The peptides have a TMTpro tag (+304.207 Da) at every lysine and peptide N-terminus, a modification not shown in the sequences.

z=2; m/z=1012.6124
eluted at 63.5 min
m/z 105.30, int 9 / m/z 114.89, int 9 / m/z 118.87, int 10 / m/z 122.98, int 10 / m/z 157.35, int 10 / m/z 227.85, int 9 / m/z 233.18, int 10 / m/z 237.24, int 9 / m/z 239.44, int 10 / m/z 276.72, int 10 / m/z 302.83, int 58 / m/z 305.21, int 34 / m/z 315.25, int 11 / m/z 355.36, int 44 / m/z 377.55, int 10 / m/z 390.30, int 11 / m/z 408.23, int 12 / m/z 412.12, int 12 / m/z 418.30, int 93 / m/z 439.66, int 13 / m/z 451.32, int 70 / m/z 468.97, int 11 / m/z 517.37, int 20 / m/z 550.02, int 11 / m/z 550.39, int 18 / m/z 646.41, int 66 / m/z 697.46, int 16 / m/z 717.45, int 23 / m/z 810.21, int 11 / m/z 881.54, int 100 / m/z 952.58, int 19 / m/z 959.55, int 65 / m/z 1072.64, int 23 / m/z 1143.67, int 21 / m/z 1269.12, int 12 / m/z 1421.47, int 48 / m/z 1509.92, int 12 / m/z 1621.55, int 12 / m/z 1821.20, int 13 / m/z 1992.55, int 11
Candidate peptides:
#1 LVEAQNIAPSFVK [almost certain]
Molecular formula: C81[13C]14H156N18[15N]4O25 | Explained intensity: 59% | Cleavages seen: 10 of 12 | Protein match: ATP-dependent zinc metalloprotease YME1L1 (Yme1l1, O88967) | Position in protein: 167-179
Fragment matches:
  305.21 intact tag
  390.30 a1
  418.30 b1
  451.32 y1
  517.37 b2
  550.39 y2
  646.41 b3
  697.46 y3
  717.45 b4
  881.54 y5
  952.58 y6
  959.55 b6
  1072.64 b7
  1143.67 b8

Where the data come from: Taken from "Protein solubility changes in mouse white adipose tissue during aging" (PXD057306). The analysed material came from Mus musculus. The study examines how protein solubility (the insoluble proteome) changes in mouse white adipose tissue with aging. Soluble and insoluble tissue fractions were labeled with 18-plex TMT, pooled into one mix, and analyzed as a series of basic pH reverse phase fractions. Experimental condition: run type: fraction series; material: white adipose tissue; fraction: basic pH reverse phase fraction 40. Proteolytic enzyme: trypsin. Instrument: Q Exactive HF; fragmentation: HCD.